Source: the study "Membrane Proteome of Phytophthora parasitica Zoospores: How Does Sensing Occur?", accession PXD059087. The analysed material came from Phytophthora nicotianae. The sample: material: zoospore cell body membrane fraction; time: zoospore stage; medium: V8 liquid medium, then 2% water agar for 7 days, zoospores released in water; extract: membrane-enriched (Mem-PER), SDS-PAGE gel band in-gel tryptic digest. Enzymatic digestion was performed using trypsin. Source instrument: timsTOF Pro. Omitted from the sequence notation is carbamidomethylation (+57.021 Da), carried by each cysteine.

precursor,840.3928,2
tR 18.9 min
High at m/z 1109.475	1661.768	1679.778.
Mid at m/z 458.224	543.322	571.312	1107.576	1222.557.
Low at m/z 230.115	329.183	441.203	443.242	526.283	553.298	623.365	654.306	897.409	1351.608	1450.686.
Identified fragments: prec 1679.778, y10 1109.475, b5 571.312, y11 1222.557, b4 458.224, b5-H2O 553.298, b4-NH3 441.203, y6 654.306, y8 897.409, y12 1351.608, y13 1450.686, b3 329.183, b2 230.115
Proposed sequence: QTVQ[Deamidated]IPDNEGGYTEK
Certainty: good
Molecular formula: C71H110N18O29; Error: +1.4 ppm; Backbone bonds with an ion: 6 of 14; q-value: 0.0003; Observed mass: 1678.771 Da; Residues whose order the peaks leave open: Q1-T2, P6-D7, N8-E9, G10-K15